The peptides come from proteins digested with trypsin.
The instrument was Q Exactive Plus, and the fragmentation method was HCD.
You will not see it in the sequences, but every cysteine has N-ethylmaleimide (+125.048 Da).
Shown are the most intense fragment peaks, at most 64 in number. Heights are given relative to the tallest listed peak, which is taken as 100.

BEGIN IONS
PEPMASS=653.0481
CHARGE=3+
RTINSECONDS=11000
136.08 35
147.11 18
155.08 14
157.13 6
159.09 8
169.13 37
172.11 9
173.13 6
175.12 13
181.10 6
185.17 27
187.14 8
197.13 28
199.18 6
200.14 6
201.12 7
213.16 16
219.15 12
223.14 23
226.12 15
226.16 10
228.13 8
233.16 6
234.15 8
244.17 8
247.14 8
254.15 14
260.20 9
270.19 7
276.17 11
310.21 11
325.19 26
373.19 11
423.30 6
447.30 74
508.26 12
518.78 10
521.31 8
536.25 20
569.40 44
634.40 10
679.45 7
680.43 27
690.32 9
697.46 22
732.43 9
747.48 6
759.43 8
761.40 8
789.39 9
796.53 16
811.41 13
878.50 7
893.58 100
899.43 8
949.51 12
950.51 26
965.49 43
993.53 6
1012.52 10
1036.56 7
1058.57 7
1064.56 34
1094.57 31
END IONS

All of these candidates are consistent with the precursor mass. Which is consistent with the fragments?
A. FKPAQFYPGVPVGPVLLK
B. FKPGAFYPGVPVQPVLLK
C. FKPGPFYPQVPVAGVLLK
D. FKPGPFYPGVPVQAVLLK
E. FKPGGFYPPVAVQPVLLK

Option B. b and y ion matches: 5 for A, 12 for B, 5 for C, 4 for D and 7 for E.

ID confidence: firm, 99%
Peaks accounted for: 147.11 (y1) | 260.20 (y2) | 187.14 (y3(2+)) | 569.40 (y5) | 697.46 (y6) | 796.53 (y7) | 893.58 (y8) | 447.30 (y8(2+)) | 276.17 (b2) | 811.41 (b7) | 965.49 (b9) | 1064.56 (b10) | 680.43 (y6-17) | 1036.56 (a10) | 155.08 (internal-PG) | 169.13 (internal-VP-28) | 185.17 (internal-VL-28) | 197.13 (internal-VP) | 200.14 (internal-VQ-28) | 213.16 (internal-VL) | 226.12 (internal-QP) | 226.16 (internal-KP) | 228.13 (internal-VQ) | 254.15 (internal-PGV) | 310.21 (internal-PVL) | 325.19 (internal-PVQ) | 373.19 (internal-PGAF) | 423.30 (internal-PVLL) | 521.31 (internal-PVQPV) | 536.25 (internal-PGAFY) | 634.40 (internal-PVQPVL) | 136.08 (Imm-Y)